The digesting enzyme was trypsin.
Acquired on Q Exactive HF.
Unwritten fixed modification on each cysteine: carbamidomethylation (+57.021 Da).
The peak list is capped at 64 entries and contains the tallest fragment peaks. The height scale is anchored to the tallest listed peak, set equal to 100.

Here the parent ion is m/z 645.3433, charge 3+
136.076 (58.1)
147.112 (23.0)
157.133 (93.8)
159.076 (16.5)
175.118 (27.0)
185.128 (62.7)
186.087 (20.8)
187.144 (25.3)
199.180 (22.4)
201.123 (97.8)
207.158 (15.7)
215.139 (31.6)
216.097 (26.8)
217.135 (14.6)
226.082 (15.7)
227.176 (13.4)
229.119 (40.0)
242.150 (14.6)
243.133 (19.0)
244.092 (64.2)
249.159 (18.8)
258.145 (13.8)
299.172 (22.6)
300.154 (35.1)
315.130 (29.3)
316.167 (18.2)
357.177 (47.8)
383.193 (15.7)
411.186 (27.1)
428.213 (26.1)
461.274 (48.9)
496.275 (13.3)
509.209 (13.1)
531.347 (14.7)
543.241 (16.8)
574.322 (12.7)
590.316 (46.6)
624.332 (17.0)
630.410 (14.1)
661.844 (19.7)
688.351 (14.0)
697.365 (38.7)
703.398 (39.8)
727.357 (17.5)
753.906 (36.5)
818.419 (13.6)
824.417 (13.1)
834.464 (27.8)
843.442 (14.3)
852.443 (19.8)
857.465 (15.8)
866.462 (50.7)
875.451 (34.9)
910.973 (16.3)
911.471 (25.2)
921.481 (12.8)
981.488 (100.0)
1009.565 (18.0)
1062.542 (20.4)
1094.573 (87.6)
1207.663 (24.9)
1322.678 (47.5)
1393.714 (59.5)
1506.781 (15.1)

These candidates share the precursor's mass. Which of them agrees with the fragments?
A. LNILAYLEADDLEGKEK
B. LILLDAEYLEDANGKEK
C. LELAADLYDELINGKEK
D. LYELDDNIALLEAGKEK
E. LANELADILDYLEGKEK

E, sequence LANELADILDYLEGKEK.

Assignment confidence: secure
Interpreted peaks:
147.112: y1
461.274: y4
590.316: y5
703.398: y6
866.462: y7
981.488: y8
1094.573: y9
1207.663: y10
1322.678: y11
661.844: y11^2+
1393.714: y12
697.365: y12^2+
1506.781: y13
753.906: y13^2+
818.419: y14^2+
875.451: y15^2+
910.973: y16^2+
185.128: b2
299.172: b3
428.213: b4
727.357: b7
258.145: y2-H2O
688.351: y12-H2O^2+
411.186: b4-NH3
157.133: a2
186.087: int. AN
199.180: int. IL-CO
201.123: int. DI-CO
215.139: int. EL-CO
216.097: int. NE-CO
226.082: int. NE-H2O
227.176: int. IL
229.119: int. DI
243.133: int. EL
244.092: int. NE
300.154: int. LAD
315.130: int. ANE
357.177: int. NEL
136.076: imm(Y)
911.471: y16^2+ isotope